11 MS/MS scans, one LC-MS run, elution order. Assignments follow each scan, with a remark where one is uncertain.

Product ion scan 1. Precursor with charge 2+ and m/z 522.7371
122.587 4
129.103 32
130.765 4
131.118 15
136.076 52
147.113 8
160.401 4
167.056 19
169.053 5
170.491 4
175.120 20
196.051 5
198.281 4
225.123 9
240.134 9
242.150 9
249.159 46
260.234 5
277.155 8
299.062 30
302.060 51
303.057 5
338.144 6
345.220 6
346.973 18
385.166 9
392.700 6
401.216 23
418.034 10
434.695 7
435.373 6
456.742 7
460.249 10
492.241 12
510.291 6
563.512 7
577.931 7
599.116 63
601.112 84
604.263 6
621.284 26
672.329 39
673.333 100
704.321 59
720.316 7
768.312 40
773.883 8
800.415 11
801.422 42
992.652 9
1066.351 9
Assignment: LYM(+15.99)ETESR
Posterior probability: 0.98
Calculated monoisotopic mass: 1043.4594 Da | Share of listed intensity explained: 27%
Matched peaks:
  136.076 imm. Y
  175.120 y1
  249.159 a2
  277.155 b2
  492.241 y4
  604.263 y5-NH3
  621.284 y5
  704.321 y6-CH4SO
  768.312 y6

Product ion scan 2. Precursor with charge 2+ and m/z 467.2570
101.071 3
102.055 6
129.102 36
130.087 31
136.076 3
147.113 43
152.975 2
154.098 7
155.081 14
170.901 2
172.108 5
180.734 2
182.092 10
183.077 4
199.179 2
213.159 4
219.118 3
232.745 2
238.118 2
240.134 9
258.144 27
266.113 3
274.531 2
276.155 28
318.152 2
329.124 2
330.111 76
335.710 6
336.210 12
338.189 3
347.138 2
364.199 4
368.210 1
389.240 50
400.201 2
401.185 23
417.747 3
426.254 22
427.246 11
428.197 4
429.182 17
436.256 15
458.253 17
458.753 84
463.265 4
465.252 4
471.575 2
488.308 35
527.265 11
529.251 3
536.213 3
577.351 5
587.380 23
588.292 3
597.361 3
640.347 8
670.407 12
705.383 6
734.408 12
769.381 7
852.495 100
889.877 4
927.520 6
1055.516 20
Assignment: QAM(+15.99)VVLEK
Posterior probability: 0.99
Calculated monoisotopic mass: 932.5001 Da | Share of listed intensity explained: 52%
Matched peaks:
  101.071 a1
  102.055 imm. E
  129.102 y1-H2O
  130.087 y1-NH3
  147.113 y1
  172.108 a2
  182.092 b2-H2O
  183.077 b2-NH3
  213.159 VL internal
  258.144 y2-H2O
  276.155 y2
  329.124 b3-H2O
  330.111 b3-NH3
  347.138 b3
  389.240 y3
  428.197 b4-H2O
  429.182 b4-NH3
  458.253 parent-H2O 2+
  488.308 y4
  527.265 b5-H2O
  587.380 y5
  640.347 b6-H2O
  734.408 y6

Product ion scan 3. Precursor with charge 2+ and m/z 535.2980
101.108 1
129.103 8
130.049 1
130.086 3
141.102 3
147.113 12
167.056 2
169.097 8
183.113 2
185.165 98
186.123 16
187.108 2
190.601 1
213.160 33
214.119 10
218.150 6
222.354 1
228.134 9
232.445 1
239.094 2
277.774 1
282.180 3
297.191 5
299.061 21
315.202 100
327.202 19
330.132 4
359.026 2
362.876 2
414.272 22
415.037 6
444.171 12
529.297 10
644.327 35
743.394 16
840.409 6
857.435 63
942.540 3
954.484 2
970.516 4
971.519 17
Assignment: VLNVDDVPAK
Posterior probability: 0.99
Calculated monoisotopic mass: 1068.5815 Da | Share of listed intensity explained: 88%
Matched peaks:
  101.108 imm. K
  129.103 y1-H2O
  130.086 y1-NH3
  141.102 PA-CO internal
  147.113 y1
  169.097 PA internal
  185.165 a2
  186.123 NV-CO internal
  213.160 b2
  214.119 NV internal
  218.150 y2
  228.134 LN internal
  297.191 y3-H2O
  315.202 y3
  327.202 b3
  330.132 VDD internal
  414.272 y4
  444.171 NVDD internal
  529.297 y5
  644.327 y6
  743.394 y7
  840.409 y8-NH3
  857.435 y8
  970.516 y9

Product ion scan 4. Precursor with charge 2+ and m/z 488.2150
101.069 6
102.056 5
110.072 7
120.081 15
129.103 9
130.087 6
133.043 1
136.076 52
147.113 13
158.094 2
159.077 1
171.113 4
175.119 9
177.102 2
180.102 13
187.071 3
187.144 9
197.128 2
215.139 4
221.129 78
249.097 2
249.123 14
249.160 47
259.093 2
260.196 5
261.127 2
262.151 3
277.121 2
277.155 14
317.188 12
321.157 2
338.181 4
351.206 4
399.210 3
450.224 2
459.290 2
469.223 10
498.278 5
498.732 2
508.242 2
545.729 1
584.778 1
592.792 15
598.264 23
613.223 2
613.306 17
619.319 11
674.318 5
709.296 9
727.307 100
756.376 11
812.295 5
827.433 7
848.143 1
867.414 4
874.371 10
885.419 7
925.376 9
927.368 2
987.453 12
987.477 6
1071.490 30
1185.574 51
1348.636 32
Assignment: TFEEMYR
Posterior probability: 0.99
Calculated monoisotopic mass: 974.4168 Da | Share of listed intensity explained: 45%
Matched peaks:
  102.056 imm. E
  120.081 imm. F
  136.076 imm. Y
  158.094 y1-NH3
  175.119 y1
  221.129 a2
  249.123 b2
  259.093 EE internal
  321.157 y2-NH3
  338.181 y2
  469.223 y3
  598.264 y4
  709.296 y5-H2O
  727.307 y5
  874.371 y6
Probably mixed in: IYLGEEHC(+57.02)AQIK (3+), giving y1 147.113, y2 260.196, b2 277.155, y4 459.290, y5 619.319, y6 756.376, y7 885.419, y9 1071.490

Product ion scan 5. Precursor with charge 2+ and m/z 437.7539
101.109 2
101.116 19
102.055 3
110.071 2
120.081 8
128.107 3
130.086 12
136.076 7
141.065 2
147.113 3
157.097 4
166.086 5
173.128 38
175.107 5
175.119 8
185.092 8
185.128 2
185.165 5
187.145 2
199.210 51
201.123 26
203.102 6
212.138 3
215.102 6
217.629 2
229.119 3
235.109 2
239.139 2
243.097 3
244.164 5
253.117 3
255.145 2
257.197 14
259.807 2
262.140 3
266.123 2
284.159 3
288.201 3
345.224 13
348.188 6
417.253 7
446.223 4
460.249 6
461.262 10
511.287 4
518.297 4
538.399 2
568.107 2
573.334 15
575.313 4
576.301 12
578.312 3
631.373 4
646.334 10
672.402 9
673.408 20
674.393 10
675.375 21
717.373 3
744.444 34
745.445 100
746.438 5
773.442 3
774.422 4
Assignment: TTVIDLGR
Posterior probability: 0.90
Calculated monoisotopic mass: 873.4920 Da | Share of listed intensity explained: 13%
Matched peaks:
  175.107 a2
  175.119 y1
  185.092 b2-H2O
  203.102 b2
  284.159 b3-H2O
  345.224 y3
  460.249 y4
  573.334 y5
  672.402 y6
  773.442 y7

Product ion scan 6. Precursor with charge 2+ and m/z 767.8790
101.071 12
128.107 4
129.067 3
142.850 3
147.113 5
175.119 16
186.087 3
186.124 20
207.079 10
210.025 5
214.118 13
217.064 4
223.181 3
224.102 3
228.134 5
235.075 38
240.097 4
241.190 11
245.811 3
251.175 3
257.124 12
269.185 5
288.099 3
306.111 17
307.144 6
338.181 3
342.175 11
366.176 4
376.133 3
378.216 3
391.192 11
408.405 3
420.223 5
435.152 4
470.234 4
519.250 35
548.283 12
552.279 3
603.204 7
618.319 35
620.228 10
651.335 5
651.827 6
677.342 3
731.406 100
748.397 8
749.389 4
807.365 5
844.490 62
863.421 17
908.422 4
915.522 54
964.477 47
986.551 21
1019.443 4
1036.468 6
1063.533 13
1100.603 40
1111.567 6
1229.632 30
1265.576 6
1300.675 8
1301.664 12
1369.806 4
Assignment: M(+15.99)SAENAAILVQSER
Posterior probability: 0.99
Calculated monoisotopic mass: 1533.7457 Da | Share of listed intensity explained: 65%
Matched peaks:
  101.071 imm. Q
  175.119 y1
  186.087 NA internal
  207.079 a2
  217.064 b2-H2O
  228.134 VQ internal
  235.075 b2
  257.124 NAA internal
  288.099 b3-H2O
  306.111 b3
  391.192 y3
  435.152 b4
  519.250 y4
  603.204 b6-NH3
  618.319 y5
  620.228 b6
  731.406 y6
  844.490 y7
  915.522 y8
  986.551 y9
  1100.603 y10
  1229.632 y11
  1300.675 y12

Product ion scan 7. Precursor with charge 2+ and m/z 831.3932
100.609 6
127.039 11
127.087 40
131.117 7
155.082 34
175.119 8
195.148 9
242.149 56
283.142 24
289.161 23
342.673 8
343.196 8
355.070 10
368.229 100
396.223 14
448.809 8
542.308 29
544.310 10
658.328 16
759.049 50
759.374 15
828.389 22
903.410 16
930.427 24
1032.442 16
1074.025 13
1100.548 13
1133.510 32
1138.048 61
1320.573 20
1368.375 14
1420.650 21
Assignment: IQTWTENEGEEGLR
Posterior probability: 0.90
Calculated monoisotopic mass: 1660.7693 Da | Share of listed intensity explained: 23%
Matched peaks:
  175.119 y1
  242.149 b2
  343.196 b3
  759.374 b6
  903.410 y8
  1032.442 y9
  1133.510 y10
  1420.650 y12

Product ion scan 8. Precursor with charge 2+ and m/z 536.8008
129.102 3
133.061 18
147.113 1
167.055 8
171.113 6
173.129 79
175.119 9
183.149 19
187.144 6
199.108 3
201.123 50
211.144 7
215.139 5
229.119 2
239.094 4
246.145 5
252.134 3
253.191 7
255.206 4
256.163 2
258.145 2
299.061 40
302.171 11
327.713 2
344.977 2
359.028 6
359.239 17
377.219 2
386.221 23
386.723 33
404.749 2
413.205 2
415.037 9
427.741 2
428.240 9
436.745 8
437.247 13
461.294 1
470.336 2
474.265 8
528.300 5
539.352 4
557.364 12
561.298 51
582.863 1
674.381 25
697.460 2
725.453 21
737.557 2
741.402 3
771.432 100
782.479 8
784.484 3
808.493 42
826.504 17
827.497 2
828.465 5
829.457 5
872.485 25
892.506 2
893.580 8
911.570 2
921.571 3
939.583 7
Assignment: SITPISDIAR
Posterior probability: 0.99
Calculated monoisotopic mass: 1071.5924 Da | Share of listed intensity explained: 58%
Matched peaks:
  171.113 TP-CO internal
  173.129 a2
  175.119 y1
  183.149 PI-CO internal
  187.144 IT-CO internal
  199.108 TP internal
  201.123 b2
  211.144 PI internal
  215.139 IT internal
  229.119 DI internal
  302.171 b3
  359.239 y3
  377.219 y7-H2O 2+
  386.221 y7 2+
  413.205 PISD internal
  427.741 y8-H2O 2+
  436.745 y8 2+
  474.265 y4
  561.298 y5
  674.381 y6
  771.432 y7
  872.485 y8

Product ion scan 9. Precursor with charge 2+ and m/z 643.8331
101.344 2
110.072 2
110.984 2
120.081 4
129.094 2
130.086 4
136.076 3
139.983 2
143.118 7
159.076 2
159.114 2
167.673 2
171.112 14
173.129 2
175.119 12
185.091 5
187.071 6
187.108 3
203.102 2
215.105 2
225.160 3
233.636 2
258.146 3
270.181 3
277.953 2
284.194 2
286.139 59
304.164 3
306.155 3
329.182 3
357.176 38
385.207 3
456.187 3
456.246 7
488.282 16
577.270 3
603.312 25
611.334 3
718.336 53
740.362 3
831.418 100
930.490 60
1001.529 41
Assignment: ADVAVIDDAIER
Posterior probability: 0.99
Calculated monoisotopic mass: 1285.6514 Da | Share of listed intensity explained: 90%
Matched peaks:
  143.118 VA-CO internal
  159.076 a2
  171.112 VA internal
  175.119 y1
  187.071 b2
  187.108 DV-CO internal
  215.105 DV internal
  258.146 a3
  270.181 VAV internal
  284.194 AVI internal
  286.139 b3
  304.164 y2
  329.182 a4
  357.176 b4
  385.207 DVAV internal
  456.246 b5
  488.282 y4
  603.312 y5
  718.336 y6
  831.418 y7
  930.490 y8
  1001.529 y9

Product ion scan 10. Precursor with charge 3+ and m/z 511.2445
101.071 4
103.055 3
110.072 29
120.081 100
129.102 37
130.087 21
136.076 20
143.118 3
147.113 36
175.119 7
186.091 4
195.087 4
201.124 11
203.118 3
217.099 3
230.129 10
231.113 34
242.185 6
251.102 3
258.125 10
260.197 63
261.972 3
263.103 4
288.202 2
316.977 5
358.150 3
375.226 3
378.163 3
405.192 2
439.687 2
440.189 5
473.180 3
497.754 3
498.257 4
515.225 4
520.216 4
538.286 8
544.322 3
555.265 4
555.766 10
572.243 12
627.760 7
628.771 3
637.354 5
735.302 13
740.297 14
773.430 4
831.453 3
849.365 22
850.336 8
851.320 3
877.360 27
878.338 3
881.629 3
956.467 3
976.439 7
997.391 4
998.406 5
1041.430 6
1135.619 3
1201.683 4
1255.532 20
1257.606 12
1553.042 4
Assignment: QFFDYGHVYDLK
Posterior probability: 0.99
Calculated monoisotopic mass: 1530.7143 Da | Share of listed intensity explained: 63%
Matched peaks:
  101.071 a1
  110.072 imm. H
  120.081 imm. F
  129.102 y1-H2O
  130.087 y1-NH3
  136.076 imm. Y
  147.113 y1
  195.087 GH internal
  242.185 y2-H2O
  258.125 b2-H2O
  260.197 y2
  263.103 FD internal
  358.150 YGH internal
  375.226 y3
  378.163 VYD internal
  405.192 b3-H2O
  473.180 DYGH internal
  497.754 y8 2+
  515.225 HVYD internal
  520.216 b4-H2O
  538.286 y4
  555.265 y9 2+
  627.760 b10-H2O 2+
  637.354 y5
  740.297 b6-H2O
  877.360 b7-H2O
  878.338 b7-NH3
  976.439 b8-H2O

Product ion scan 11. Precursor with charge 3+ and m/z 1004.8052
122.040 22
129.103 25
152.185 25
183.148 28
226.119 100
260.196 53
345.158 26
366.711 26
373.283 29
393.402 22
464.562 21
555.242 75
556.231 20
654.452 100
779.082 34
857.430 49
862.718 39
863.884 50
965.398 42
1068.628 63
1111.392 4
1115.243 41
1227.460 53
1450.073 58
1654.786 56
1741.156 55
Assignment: IAC(+57.02)FIDDM(+15.99)NMPQVDDYGTQQPIALLK
Posterior probability: 0.30
Other possibilities: IAC(+57.02)FIDDMNM(+15.99)PQVDDYGTQQPIALLK, probability 0.25
Matched peaks (best match):
  129.103 y1-H2O
  260.196 y2
  345.158 b3
  373.283 y3
  555.242 PQVDD internal
  654.452 y6
  1068.628 y10

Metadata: The sample originates from Drosophila melanogaster. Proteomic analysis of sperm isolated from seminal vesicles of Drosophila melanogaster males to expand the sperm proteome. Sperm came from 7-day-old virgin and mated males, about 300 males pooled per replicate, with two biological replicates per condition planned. Sperm in LDS buffer with reducing agent, 1D SDS-PAGE, in-gel trypsin digestion; nano C18 EASY-spray column, 120 min acetonitrile gradient; Q Exactive, data-dependent Top 20 MS/MS. Sample details: strain: w1118; material: sperm from seminal vesicles; time: 7 days old; medium: cornmeal medium. For digestion, trypsin was used. What were the spectra measured on? Q Exactive.